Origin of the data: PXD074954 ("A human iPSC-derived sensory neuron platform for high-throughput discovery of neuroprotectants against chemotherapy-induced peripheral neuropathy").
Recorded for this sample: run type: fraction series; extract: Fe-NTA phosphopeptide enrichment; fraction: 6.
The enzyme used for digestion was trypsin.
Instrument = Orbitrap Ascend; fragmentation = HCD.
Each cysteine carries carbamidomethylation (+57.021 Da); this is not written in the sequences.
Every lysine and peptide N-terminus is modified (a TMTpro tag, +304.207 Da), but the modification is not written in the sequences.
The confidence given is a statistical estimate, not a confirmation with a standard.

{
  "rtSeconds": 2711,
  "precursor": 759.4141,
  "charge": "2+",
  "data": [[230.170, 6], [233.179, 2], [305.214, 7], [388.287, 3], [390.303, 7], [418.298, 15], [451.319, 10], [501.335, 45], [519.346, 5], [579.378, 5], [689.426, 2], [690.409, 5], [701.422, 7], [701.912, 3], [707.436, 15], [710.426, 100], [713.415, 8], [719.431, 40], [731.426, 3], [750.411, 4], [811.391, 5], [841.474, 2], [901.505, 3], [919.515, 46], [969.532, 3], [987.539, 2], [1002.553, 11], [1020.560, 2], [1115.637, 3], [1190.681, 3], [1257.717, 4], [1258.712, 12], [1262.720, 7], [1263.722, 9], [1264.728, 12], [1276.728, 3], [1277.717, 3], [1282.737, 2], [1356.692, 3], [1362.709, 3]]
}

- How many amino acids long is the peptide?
  7 residues long.

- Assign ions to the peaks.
  * 710.426 = p-H3PO4(2+)
* 919.515 = y5
* 501.335 = b2-H3PO4
* 707.436 = y3
* 418.298 = b1
* 1002.553 = y6-H3PO4
* 451.319 = y1
* 713.415 = b4-H3PO4
* 305.214 = intact tag
* 390.303 = a1
* 811.391 = b4
* 690.409 = y3-NH3
* 579.378 = y2
* 750.411 = p-H2O(2+)
* 969.532 = b6-H3PO4
* 901.505 = y5-H2O
* 689.426 = y3-H2O
* 841.474 = b5-H3PO4

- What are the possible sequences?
  * IT(ph)PDQQK (prob. 99%)

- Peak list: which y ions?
  y1, y2, y3 and y5.